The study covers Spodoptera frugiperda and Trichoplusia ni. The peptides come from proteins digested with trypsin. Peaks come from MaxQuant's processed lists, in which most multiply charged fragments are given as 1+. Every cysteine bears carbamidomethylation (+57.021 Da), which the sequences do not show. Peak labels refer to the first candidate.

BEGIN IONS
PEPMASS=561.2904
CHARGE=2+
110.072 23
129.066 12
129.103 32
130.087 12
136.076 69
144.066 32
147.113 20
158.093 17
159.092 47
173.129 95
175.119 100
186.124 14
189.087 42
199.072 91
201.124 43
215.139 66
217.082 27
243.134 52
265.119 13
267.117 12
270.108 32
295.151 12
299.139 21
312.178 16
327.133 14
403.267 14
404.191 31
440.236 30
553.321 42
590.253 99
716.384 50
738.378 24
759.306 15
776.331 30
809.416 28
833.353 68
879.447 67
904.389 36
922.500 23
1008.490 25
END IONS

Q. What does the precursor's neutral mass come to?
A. The neutral mass is 1120.566 Da, from (m/z − 1.00728) × 2.

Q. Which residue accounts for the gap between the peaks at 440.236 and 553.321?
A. Gap: 113.085 | Match: leucine or isoleucine (L/I) | Residue mass: 113.084

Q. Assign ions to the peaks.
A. 110.072 = imm(H), 136.076 = imm(Y), 158.093 = y1-NH3, 175.119 = y1, 215.139 = a2, 243.134 = b2, 295.151 = y2-NH3, 312.178 = y2, 440.236 = y3, 553.321 = y4, 716.384 = y5, 879.447 = y6, 1008.490 = y7

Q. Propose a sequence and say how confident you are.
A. IEYYIQHR
Posterior probability: 0.99